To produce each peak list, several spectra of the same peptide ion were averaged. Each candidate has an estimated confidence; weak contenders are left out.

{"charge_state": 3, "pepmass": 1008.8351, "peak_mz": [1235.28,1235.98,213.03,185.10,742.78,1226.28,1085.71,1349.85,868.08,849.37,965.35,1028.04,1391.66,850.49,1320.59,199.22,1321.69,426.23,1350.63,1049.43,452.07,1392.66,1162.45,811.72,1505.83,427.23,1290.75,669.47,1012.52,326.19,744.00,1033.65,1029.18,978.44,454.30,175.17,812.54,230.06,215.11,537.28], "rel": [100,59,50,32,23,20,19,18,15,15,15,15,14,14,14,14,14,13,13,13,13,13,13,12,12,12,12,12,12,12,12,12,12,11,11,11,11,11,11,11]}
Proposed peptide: VLITQ(+0.98)PSDDGLDGHALAGTLAEFQEAQAR (prob. 98%)
Modified residues: deamidation on Q5
Molecular formula: C130H206N36O47
Intensity explained: 52%
Order not fixed by the main ion series: V1-L2, T4-Q5, P6-D8, G10-L16, G18-T19, F23-Q24, E25-A28
Identified fragments: y1 = 175.17 | a2 = 185.10 | b2 = 213.03 | b3 = 326.19 | y7 = 849.37 | y8 = 978.44 | y20²⁺ = 1028.04 | y9 = 1049.43 | y21²⁺ = 1085.71 | y10 = 1162.45 | b24²⁺ = 1226.28 | y24²⁺ = 1235.28 | b25²⁺ or y25-H2O²⁺ = 1290.75 | y12 = 1320.59 | y12+i = 1321.69 | y13 = 1391.66 | y13+i = 1392.66

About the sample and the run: The sample under study is from Zea mays. Fragmentation type: HCD. The fragment scans are low resolution (about ±0.5 m/z).